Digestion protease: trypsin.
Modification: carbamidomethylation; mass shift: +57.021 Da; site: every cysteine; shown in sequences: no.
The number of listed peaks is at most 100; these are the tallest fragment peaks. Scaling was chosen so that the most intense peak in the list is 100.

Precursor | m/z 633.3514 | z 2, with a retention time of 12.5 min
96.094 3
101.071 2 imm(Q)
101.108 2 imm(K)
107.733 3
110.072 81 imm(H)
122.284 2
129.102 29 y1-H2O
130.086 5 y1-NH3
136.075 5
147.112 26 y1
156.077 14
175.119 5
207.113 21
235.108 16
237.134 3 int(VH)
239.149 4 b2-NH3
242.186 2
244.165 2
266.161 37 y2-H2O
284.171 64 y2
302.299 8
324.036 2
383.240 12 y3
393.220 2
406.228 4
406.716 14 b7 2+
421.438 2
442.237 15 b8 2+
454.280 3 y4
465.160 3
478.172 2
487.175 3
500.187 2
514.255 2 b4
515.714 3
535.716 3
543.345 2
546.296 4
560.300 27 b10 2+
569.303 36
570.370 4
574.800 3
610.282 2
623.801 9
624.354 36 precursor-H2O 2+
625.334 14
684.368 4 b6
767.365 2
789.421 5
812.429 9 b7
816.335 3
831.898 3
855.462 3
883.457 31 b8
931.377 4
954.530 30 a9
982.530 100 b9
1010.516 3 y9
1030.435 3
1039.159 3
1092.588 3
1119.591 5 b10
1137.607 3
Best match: VREEAVQAVHK
Assignment confidence: 99%
PTMs: none; Calculated mass: 1264.6888 Da; Mass error: -0.4 ppm; Share of listed intensity explained: 72%; Measured neutral mass: 1264.688 Da; Order taken from the database: V1-R2, A5-V6